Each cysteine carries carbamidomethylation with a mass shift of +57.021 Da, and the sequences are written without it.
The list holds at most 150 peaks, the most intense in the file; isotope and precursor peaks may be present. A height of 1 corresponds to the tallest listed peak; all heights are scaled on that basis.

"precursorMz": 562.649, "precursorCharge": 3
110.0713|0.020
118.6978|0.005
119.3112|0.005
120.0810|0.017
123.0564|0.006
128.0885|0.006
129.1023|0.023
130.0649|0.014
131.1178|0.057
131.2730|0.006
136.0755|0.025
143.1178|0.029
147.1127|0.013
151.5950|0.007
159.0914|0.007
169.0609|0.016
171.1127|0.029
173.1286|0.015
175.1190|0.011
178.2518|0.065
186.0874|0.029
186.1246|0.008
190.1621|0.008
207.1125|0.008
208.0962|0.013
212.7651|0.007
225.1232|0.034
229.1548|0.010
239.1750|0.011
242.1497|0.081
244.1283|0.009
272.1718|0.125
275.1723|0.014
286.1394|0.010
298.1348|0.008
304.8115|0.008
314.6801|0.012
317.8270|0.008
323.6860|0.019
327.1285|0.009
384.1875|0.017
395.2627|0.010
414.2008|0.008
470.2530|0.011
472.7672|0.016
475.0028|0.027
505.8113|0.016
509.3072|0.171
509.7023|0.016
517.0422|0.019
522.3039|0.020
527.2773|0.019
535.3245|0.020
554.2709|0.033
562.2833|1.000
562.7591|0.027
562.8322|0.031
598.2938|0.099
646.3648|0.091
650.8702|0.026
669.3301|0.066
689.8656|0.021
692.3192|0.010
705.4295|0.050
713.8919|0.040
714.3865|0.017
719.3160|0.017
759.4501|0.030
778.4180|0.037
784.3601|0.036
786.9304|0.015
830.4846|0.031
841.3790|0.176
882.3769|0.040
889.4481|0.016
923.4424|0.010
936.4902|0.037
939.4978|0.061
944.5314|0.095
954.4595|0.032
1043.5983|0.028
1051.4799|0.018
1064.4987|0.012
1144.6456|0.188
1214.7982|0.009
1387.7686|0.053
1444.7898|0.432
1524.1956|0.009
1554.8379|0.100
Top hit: LQGSGVTVNALHPGVAR[Label:13C(6)15N(4)] (0.99)
Modifications: a heavy SILAC label on R17
Elemental formula: C66[13C]6H122N20[15N]4O22
Calculated monoisotopic mass: 1684.9248 Da
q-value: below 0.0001
Neutral mass: 1684.925 Da
What each peak is: y15+ 1444.7898 | y11+ 1144.6456 | y5+ 509.3072 | y16-H2O+ 1554.8379 | y9+ 944.5314 | y6+ 646.3648 | b2+ 242.1497 | y14+ 1387.7686 | y15-H2O++ 713.8919 | y16-NH3++ 778.4180 | b2-NH3+ 225.1232 | y8+ 830.4846 | y7+ 759.4501 | internal QG 186.0874 | internal VA-CO 143.1178 | internal VA 171.1127 | y10+ 1043.5983 | y13++ 650.8702 | y10++ 522.3039 | imm. H 110.0713 | y6++ 323.6860 | y9++ 472.7672 | y16++ 786.9304 | internal SGV 244.1283

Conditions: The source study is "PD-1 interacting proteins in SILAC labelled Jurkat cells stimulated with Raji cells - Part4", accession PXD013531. Source organism: Homo sapiens. Recorded for this sample: strain: Jurkat T cells with heavy-labelled Raji B cells; material: PD-1-OST affinity-purified complexes from cell lysate; extract: Strep-Tactin affinity purification. The enzyme used for digestion was trypsin. Instrument = Orbitrap Fusion Lumos. These are deconvoluted peaks, so an ion of higher charge, the precursor included, can appear at its 1+ m/z.